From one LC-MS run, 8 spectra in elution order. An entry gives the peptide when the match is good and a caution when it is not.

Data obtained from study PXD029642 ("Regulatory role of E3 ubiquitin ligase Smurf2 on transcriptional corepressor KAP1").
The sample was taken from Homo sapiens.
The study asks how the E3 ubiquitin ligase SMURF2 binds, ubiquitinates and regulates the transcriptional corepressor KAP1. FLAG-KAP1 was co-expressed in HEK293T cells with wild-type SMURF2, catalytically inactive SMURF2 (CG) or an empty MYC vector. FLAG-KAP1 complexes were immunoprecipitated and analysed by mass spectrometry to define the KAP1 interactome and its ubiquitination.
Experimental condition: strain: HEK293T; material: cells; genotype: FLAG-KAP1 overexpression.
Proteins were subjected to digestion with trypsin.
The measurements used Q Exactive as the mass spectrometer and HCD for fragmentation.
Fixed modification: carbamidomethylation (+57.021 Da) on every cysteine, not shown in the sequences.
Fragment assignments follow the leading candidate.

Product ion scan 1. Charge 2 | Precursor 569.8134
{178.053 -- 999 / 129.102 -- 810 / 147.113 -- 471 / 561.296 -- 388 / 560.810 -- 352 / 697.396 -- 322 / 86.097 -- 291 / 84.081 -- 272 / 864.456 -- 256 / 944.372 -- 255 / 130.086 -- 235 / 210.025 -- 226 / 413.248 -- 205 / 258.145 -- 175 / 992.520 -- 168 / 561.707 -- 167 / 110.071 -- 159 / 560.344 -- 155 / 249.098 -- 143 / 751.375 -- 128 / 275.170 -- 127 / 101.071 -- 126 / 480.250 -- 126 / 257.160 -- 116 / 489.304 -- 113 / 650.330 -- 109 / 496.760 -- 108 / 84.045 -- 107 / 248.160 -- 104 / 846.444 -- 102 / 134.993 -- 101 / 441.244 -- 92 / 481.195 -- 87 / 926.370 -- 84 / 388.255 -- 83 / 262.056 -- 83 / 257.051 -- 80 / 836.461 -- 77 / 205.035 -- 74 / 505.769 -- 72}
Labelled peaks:
mz,ion
147.113,y1 +K
275.170,y2 +Q
388.255,y3 +L
489.304,y4 +T
560.344,y5 +A
697.396,y6 +H
413.248,y7^2+ +K
650.330,b6
751.375,b7 +T
864.456,b8 +L
992.520,b9 +Q
496.760,b9^2+
129.102,y1-H2O
130.086,y1-NH3
257.160,y2-H2O
258.145,y2-NH3
846.444,b8-H2O
836.461,a8
560.810,precursor-H2O^2+
561.296,precursor-NH3^2+
84.045,immonium Q-NH3
84.081,immonium K-NH3
86.097,immonium L/I
101.071,immonium Q
110.071,immonium H
Peptide matches: {"[+27.9949]-LGDKHATLQK": "90%"}
Elemental formula: C49H83N15O16
Monoisotopic mass: 1137.6142 Da
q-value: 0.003

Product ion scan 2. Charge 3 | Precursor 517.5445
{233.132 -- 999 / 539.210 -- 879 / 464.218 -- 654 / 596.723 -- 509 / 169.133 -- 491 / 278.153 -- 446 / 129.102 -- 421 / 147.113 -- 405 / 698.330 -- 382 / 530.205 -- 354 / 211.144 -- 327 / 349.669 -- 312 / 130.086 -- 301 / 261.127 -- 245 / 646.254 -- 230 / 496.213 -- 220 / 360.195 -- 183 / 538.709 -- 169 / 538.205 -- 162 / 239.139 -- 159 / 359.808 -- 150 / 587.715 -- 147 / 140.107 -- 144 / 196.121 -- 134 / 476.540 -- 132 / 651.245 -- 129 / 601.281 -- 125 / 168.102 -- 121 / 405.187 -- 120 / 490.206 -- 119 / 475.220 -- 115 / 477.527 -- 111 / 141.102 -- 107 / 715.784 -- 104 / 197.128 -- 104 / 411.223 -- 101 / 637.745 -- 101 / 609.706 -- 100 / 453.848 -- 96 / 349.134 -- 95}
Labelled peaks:
mz,ion
147.113,y1 +K
278.153,y2 +M
464.218,y4 +GE
601.281,y5 +H
698.330,y6 +P
349.669,y6^2+
538.709,y9^2+ +PVE[+52.9115]
261.127,b2 +M[+15.9949]I
360.195,b3 +V
475.220,b4 +D
129.102,y1-H2O
130.086,y1-NH3
197.128,b2-CH4SO
411.223,b4-CH4SO
233.132,a2
496.213,precursor-CH4SO^3+
Peptide matches: {"M[+15.9949]IVDPVEPHGEMK with an iron(III) ion in place of three protons (+52.911 Da) (unlocalised)": "90%"}

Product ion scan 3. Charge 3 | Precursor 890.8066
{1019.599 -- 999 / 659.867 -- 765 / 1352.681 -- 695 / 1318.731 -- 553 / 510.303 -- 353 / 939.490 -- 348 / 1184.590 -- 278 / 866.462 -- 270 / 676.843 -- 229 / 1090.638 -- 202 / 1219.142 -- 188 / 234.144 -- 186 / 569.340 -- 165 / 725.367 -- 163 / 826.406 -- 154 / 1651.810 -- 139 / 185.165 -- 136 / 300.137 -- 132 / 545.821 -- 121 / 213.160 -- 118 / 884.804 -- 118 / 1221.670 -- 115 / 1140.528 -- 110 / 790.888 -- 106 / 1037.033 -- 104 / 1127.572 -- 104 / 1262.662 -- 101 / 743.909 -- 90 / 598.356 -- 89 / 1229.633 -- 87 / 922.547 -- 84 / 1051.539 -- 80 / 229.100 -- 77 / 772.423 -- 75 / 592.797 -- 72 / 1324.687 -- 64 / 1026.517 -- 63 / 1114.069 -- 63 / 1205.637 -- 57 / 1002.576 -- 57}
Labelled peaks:
mz,ion
234.144,y2 +SK
598.356,y6
922.547,y9 +PRA
1019.599,y10 +P
510.303,y10^2+
1090.638,y11 +A
545.821,y11^2+
1221.670,y12 +M
1318.731,y13 +P
659.867,y13^2+
743.909,y15^2+ +PA
772.423,y16^2+ +G
866.462,y18^2+ +ST
1051.539,y22^2+
1229.633,y25^2+ +AER
213.160,b2 +IV
569.340,b5 +AER
939.490,b9
1026.517,b10 +S
1127.572,b11 +T
1184.590,b12 +G
592.797,b12^2+
1352.681,b14 +PA
676.843,b14^2+
725.367,b15^2+ +P
790.888,b16^2+ +M
1651.810,b17 +A
826.406,b17^2+
1037.033,b21^2+
1114.069,b23^2+ +PG
1219.142,b25^2+ +PL
1262.662,b26^2+ +S
1002.576,y10-NH3
185.165,a2
1324.687,a14
884.804,precursor-H2O^3+
229.100,PM internal
300.137,APM internal
Peptide matches: {"IVAERPGTN[+0.9840]STGPAPMAPPRAPGPLSK": "98%"}
Elemental formula: C116H192N34O36S
Monoisotopic mass: 2669.3959 Da
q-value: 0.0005

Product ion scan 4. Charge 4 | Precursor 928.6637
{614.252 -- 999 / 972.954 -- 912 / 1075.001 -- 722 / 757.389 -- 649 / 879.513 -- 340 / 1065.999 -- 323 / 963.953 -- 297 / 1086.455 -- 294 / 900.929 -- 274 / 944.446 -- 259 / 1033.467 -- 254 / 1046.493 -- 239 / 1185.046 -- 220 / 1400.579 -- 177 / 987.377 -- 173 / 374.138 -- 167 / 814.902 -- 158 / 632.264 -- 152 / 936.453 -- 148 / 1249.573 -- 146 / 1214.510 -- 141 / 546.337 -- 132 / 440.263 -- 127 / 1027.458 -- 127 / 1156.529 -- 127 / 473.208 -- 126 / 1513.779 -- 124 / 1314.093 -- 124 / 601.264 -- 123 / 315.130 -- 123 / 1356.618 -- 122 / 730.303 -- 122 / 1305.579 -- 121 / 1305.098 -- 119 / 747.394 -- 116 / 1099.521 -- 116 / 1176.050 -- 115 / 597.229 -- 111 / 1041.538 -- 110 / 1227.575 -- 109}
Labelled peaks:
mz,ion
546.337,y5
879.513,y8 +PHV
440.263,y8^2+
1513.779,y14
757.389,y14^2+
814.902,y15^2+ +D
900.929,y17^2+ +GD
944.446,y18^2+ +S
972.954,y19^2+ +G
1046.493,y20^2+ +F
1075.001,y21^2+ +G
1156.529,y22^2+ +Y
1185.046,y23^2+ +G
1249.573,y24^2+ +E
1033.467,y29^3+
614.252,b7
987.377,b10 +PM[+15.9949]E
1086.455,b11 +V
1214.510,b12 +Q
1400.579,b14 +EG
963.953,y19-H2O^2+
1065.999,y21-H2O^2+
1176.050,y23-H2O^2+
1305.098,y25-NH3^2+
597.229,b7-NH3
315.130,QEG internal
374.138,PM[+15.9949]E internal
473.208,PM[+15.9949]EV internal
601.264,PM[+15.9949]EVQ internal
730.303,PM[+15.9949]EVQE internal
Peptide matches: {"QGS[-18.0106]GSSQPM[+15.9949]EVQEGYGFGSGDDPYSSAEPHVSGVKR": "10%", "QGSGS[-18.0106]SQPM[+15.9949]EVQEGYGFGSGDDPYSSAEPHVSGVKR": "10%", "QGSGSS[-18.0106]QPM[+15.9949]EVQEGYGFGSGDDPYSSAEPHVSGVKR": "10%", "QGSGSSQPM[+15.9949]E[-18.0106]VQEGYGFGSGDDPYSSAEPHVSGVKR": "5%"}

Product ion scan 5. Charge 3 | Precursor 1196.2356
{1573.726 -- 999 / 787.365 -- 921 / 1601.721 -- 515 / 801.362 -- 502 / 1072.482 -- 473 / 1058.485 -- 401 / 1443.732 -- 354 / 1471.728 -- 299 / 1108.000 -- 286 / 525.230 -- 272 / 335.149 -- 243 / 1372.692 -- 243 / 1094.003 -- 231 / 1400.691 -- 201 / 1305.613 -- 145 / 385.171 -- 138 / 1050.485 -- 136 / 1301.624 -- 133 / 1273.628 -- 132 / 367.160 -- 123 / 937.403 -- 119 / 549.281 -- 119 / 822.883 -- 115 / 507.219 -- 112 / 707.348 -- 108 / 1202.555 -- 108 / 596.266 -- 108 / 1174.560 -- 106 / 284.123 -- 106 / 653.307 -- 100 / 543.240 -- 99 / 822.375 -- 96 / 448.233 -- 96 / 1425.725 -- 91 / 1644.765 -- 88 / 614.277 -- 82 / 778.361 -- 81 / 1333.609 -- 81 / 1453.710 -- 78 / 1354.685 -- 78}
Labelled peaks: no ion series assigned
Peptide matches: no reliable match

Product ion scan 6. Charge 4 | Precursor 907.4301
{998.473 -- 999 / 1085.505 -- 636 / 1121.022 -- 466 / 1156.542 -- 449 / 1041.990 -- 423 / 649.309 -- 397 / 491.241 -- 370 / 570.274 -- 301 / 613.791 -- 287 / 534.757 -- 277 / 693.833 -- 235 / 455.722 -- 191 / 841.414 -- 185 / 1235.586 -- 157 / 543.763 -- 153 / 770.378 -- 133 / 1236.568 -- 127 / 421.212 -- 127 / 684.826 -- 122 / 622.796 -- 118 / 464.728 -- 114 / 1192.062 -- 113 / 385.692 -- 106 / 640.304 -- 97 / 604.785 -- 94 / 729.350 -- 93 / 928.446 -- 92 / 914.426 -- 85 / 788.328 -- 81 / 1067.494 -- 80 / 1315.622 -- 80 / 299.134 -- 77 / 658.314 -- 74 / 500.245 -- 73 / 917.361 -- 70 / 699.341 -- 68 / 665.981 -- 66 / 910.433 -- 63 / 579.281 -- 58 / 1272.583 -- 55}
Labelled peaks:
mz,ion
491.241,y4
788.328,y6 +HC
1272.583,y10
914.426,y17^2+
998.473,y19^2+ +PA
665.981,y19^3+
1041.990,y20^2+ +S
1085.505,y21^2+ +S
1121.022,y22^2+ +A
1156.542,y23^2+ +A
1192.062,y24^2+ +A
1235.586,y25^2+ +S
699.341,b7
770.378,b8 +A
385.692,b8^2+
841.414,b9 +A
421.212,b9^2+
928.446,b10 +S
464.728,b10^2+
500.245,b11^2+ +A
543.763,b12^2+ +S
579.281,b13^2+ +A
622.796,b14^2+ +S
1315.622,b15 +A
658.314,b15^2+
693.833,b16^2+ +A
729.350,b17^2+ +A
910.433,b10-H2O
455.722,b10-H2O^2+
534.757,b12-H2O^2+
570.274,b13-H2O^2+
613.791,b14-H2O^2+
649.309,b15-H2O^2+
684.826,b16-H2O^2+
Peptide matches: {"RSTAPS[+27.9949]AAASASASAAASSPAGGGAEALELLEHCGVCR": "10%", "RS[+27.9949]TAPSAAASASASAAASSPAGGGAEALELLEHCGVCR": "10%", "RST[+27.9949]APSAAASASASAAASSPAGGGAEALELLEHCGVCR": "10%"}

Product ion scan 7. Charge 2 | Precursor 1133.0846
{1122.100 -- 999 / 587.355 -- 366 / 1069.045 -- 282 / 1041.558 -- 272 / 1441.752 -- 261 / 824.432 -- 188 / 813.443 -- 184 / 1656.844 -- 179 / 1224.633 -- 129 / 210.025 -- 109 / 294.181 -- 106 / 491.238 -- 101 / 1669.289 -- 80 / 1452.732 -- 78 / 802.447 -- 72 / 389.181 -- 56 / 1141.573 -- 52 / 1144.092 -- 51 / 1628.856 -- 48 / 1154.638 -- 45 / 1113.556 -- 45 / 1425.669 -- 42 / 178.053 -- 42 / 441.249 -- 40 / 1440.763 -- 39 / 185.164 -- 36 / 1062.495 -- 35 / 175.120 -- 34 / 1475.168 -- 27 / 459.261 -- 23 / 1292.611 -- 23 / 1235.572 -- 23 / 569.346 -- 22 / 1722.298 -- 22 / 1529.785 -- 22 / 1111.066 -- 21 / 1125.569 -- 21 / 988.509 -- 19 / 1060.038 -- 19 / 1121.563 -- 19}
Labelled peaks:
mz,ion
294.181,y2 +FK
587.355,y5 +PPV
802.447,y7 +SQ
1224.633,y11
1452.732,y13 +LD
813.443,b7
1041.558,b9 +LD
1154.638,b10 +L
1060.038,b19^2+
441.249,PPVF internal
Peptide matches: {"VSLERLDLDLTADSQPPVFK plus a sodium ion in place of a proton (+21.982 Da), site not determined": "40%"}

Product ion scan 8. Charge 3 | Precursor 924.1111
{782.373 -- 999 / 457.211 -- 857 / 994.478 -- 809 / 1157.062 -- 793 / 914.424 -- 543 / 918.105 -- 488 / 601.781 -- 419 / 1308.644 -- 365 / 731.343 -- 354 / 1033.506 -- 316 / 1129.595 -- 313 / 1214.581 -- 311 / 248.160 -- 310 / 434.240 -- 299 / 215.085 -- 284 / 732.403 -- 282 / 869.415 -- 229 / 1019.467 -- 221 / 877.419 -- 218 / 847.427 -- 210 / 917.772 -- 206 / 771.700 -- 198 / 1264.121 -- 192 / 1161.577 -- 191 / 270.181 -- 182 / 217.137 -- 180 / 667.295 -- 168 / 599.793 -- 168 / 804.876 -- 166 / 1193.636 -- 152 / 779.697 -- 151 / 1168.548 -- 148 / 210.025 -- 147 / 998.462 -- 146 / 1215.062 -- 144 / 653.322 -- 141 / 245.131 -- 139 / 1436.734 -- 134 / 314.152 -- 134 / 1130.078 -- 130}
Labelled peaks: no ion series assigned
Peptide matches: no peptide assigned